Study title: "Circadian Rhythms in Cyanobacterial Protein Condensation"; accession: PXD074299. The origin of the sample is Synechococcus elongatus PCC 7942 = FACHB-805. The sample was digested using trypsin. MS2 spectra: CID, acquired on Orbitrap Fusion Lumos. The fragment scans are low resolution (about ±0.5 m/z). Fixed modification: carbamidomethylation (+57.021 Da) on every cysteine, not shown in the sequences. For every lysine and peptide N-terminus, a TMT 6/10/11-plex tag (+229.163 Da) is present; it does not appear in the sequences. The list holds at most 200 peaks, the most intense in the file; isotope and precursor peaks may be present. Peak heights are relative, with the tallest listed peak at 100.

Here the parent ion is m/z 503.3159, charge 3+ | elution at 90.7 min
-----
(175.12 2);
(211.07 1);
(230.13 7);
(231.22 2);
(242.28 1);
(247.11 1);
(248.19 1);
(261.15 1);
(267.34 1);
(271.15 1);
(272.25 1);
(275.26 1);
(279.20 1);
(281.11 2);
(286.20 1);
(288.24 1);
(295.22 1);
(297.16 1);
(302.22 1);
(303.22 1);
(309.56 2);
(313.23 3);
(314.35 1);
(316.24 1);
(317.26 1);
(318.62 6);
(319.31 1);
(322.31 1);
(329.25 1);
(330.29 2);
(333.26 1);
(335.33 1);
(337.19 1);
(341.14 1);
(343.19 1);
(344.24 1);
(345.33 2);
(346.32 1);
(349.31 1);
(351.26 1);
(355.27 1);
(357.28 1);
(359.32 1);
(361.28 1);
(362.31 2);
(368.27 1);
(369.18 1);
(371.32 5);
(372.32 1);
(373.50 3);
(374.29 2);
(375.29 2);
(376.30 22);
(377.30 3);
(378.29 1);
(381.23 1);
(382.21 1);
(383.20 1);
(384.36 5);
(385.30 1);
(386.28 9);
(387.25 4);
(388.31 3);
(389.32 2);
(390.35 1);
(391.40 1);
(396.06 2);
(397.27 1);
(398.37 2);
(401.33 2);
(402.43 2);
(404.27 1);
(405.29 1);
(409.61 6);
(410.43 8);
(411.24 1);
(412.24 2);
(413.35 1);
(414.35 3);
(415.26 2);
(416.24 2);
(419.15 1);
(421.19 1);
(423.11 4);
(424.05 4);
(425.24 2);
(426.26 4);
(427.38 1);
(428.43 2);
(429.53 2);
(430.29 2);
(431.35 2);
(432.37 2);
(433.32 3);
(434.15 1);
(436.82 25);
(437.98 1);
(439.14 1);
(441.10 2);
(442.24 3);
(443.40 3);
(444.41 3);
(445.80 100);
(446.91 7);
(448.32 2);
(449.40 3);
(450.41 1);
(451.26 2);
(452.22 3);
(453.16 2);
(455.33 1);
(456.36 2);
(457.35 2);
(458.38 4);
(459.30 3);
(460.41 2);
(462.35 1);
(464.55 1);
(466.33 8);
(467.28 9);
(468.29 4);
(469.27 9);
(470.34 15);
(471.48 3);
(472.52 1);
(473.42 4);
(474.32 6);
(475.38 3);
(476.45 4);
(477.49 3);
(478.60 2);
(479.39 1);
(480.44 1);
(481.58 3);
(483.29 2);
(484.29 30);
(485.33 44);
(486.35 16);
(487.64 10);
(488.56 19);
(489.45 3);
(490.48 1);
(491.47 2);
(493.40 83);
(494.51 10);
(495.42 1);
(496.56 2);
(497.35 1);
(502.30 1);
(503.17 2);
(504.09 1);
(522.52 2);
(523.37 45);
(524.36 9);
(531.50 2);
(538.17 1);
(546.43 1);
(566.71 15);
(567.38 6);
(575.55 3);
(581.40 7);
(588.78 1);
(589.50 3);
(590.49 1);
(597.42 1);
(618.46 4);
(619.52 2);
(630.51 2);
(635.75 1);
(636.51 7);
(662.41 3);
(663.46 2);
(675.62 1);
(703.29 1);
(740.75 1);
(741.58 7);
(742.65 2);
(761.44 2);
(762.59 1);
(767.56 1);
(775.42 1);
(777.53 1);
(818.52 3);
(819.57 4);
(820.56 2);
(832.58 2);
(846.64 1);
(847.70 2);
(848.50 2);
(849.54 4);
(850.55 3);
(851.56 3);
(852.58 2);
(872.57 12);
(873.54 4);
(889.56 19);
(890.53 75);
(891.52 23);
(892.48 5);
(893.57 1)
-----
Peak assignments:
y1 +K: 376.30
y2 +F: 523.37
y3 +I: 636.51
b2 +SI: 430.29
b5 +PTL: 741.58
b6 +M: 872.57
b6(2+): 436.82
b7(2+) +I: 493.40
b8(2+) +F: 566.71
b7-H2O(2+): 484.29
y1 13C: 377.30
y2 13C: 524.36
b5 13C: 742.65
b6 13C: 873.54
Peptide matches: {"SIPTLMIFK": "90%"}
Formula: C66[13C]8H124N12[15N]2O16S | Calculated monoisotopic mass: 1506.9250 Da | Explained intensity: 27% | Residues the ladder does not order: S1-I2, P3-L5